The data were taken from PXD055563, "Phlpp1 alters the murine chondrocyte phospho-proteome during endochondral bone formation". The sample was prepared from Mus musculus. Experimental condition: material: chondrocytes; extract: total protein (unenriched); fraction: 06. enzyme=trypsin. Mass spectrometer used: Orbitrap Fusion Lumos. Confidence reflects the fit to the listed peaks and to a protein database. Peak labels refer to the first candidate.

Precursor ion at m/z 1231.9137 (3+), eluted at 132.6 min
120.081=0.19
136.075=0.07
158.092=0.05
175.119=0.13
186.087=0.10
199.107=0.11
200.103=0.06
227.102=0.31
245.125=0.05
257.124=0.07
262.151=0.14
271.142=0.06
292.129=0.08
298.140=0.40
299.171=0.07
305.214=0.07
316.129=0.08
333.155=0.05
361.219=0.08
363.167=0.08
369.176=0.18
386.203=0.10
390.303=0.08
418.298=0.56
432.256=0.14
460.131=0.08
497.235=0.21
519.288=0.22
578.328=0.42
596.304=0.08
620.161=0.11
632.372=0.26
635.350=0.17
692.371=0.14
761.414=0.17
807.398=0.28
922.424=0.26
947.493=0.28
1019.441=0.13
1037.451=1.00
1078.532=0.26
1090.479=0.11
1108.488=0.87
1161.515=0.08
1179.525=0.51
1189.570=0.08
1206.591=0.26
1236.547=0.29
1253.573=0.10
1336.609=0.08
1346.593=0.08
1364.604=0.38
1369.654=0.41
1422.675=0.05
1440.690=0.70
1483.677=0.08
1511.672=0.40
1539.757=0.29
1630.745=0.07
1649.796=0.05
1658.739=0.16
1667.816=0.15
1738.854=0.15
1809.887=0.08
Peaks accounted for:
m/z 120.081: immonium F
m/z 136.075: immonium Y
m/z 158.092: y1-NH3
m/z 175.119: y1
m/z 186.087: internal GQ
m/z 199.107: internal PE-CO
m/z 200.103: internal AQ
m/z 227.102: internal PE
m/z 245.125: y2-NH3
m/z 257.124: internal AGQ
m/z 262.151: y2
m/z 271.142: internal AAQ
m/z 292.129: internal YQ
m/z 298.140: internal PEA
m/z 299.171: internal AQV
m/z 305.214: intact tag
m/z 316.129: internal WE
m/z 333.155: internal GQF
m/z 361.219: y3
m/z 363.167: internal AYQ
m/z 369.176: internal PEAA
m/z 390.303: a1
m/z 418.298: b1
m/z 432.256: y4
m/z 497.235: internal PEAAQ
m/z 519.288: y5
m/z 578.328: b2
m/z 596.304: internal PEAAQV
m/z 632.372: y6
m/z 635.350: b3
m/z 692.371: b4
m/z 761.414: y7
m/z 807.398: b5
m/z 922.424: b6
m/z 947.493: y8
m/z 1019.441: b7-H2O
m/z 1037.451: b7
m/z 1078.532: y9
m/z 1090.479: b8-H2O
m/z 1108.488: b8
m/z 1161.515: b9-H2O
m/z 1179.525: b9
m/z 1189.570: y10-NH3
m/z 1206.591: y10
m/z 1236.547: b10
m/z 1336.609: a11
m/z 1346.593: b11-H2O
m/z 1364.604: b11
m/z 1369.654: y11
m/z 1422.675: y12-H2O
m/z 1440.690: y12
m/z 1483.677: a12
m/z 1511.672: b12
m/z 1539.757: y13
m/z 1630.745: a13
m/z 1649.796: y14-H2O
m/z 1658.739: b13
m/z 1667.816: y14
m/z 1738.854: y15
m/z 1809.887: y16
Peptide call: [+304.2071]-LC[+57.0215]GGDDDAAGQFFPEAAQVAYQMWELSAVSR (confidence 99%)
Mods: a TMTpro tag on the N-terminus and carbamidomethylation on C2
Chemical formula: C156[13C]7H242N40[15N]2O52S2
Calculated mass: 3692.7200 Da
Error: -0.2 ppm
Intensity explained: 97%
Bond coverage: 29 of 30
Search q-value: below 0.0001
Measured neutral mass: 3692.719 Da